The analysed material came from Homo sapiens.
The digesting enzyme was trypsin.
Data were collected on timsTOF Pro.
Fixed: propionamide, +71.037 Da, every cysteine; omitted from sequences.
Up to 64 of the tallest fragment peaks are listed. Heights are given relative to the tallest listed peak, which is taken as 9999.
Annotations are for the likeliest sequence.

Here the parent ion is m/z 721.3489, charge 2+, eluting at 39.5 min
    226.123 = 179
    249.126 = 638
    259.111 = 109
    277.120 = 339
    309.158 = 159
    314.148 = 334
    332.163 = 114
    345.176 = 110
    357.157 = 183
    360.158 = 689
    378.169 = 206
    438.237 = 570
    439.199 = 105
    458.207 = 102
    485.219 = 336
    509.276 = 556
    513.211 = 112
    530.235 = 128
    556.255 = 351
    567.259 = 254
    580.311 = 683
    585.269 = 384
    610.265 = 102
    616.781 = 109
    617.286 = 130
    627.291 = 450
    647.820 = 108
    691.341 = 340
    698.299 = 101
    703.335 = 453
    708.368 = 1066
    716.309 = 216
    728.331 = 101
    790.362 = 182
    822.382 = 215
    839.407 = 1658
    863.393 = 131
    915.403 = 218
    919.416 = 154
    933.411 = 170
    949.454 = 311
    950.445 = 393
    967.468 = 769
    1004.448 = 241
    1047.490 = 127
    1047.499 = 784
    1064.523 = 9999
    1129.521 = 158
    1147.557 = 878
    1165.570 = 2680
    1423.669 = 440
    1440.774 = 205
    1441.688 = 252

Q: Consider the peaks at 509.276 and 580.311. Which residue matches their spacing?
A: The separation is 71.035, consistent with alanine (A) at residue mass 71.037.

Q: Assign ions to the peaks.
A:
438.237,y3
509.276,y4
580.311,y5
708.368,y6
839.407,y7
967.468,y8
1064.523,y9
1165.570,y10
277.120,b2
378.169,b3
933.411,b8
1004.448,b9
691.341,y6-NH3
822.382,y7-NH3
950.445,y8-NH3
1047.490,y9-NH3
1147.557,y10-H2O
647.820,y11-H2O²⁺
259.111,b2-H2O
360.158,b3-H2O
585.269,b5-H2O
716.309,b6-H2O
915.403,b8-H2O
249.126,a2
1441.688,parent
357.157,int(PQM)
458.207,int(TPQM)
485.219,int(PQMQ)
556.255,int(PQMQA)
627.291,int(PQMQAA)

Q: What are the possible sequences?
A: EFTPQMQAAYQK [99%]

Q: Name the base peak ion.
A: Identity of m/z 1064.523: y9 - the last 9 residues (PQMQAAYQK), charge 1+.